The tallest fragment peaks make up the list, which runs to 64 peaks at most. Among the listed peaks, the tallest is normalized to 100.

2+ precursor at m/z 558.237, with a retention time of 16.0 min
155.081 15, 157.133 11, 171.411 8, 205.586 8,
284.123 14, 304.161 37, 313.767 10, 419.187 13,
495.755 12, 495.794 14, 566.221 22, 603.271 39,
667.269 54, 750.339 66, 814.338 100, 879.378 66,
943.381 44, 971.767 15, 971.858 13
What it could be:
#1 ATEFTM(+15.99)DER | secure, 99%
PTMs: oxidation on M6 | Explained intensity: 84% | Bonds covered: 6 of 8 | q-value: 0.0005 | Taxon: Spironucleus salmonicida
Identified fragments: 814.338 y6; 879.378 y7-CH4SO; 750.339 y6-CH4SO; 667.269 y5; 943.381 y7; 603.271 y5-CH4SO; 304.161 y2; 566.221 y4; 155.081 b2-H2O; 284.123 b3-H2O; 419.187 y3

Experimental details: Taxonomy: Spironucleus salmonicida. Sample details: extract: native anti-HA co-immunoprecipitation eluate. Cleavage enzyme: trypsin. Instrument of acquisition: Orbitrap Fusion Lumos.